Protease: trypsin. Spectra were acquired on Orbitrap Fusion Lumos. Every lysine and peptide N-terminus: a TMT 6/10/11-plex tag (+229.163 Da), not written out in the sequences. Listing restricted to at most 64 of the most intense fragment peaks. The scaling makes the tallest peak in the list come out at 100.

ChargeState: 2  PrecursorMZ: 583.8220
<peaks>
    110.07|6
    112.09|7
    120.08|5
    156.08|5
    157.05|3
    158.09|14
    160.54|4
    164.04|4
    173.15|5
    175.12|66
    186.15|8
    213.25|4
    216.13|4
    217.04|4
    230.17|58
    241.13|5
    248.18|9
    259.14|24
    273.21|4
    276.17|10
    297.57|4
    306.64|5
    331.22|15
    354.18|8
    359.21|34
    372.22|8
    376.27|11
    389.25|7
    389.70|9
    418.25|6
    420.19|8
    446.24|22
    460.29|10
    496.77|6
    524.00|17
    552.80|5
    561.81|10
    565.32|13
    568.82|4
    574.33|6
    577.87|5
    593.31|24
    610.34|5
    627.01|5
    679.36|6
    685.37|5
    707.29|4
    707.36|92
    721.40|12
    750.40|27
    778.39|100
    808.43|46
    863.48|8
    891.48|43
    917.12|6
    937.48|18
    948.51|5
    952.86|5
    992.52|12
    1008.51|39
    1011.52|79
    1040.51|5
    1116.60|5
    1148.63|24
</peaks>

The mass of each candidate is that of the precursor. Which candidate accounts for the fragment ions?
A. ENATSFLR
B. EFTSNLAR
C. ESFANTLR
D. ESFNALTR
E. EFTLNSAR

Pick D, ESFNALTR. b and y ions matched in the spectrum: 4 for A, 4 for B, 10 for C, 14 for D and 4 for E.

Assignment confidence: 0.99
Fragment assignments: 112.09: immonium R-NH3; 120.08: immonium F; 158.09: y1-NH3; 175.12: y1; 230.17: cleaved tag; 259.14: y2-NH3; 276.17: y2; 331.22: a1; 359.21: b1; 372.22: y3-NH3; 389.25: y3; 418.25: a2; 420.19: internal SFNA; 446.24: b2; 460.29: y4; 565.32: a3; 574.33: y5; 593.31: b3; 679.36: a4; 707.36: b4; 721.40: y6; 750.40: a5; 778.39: b5; 808.43: y7; 863.48: a6; 891.48: b6; 992.52: b7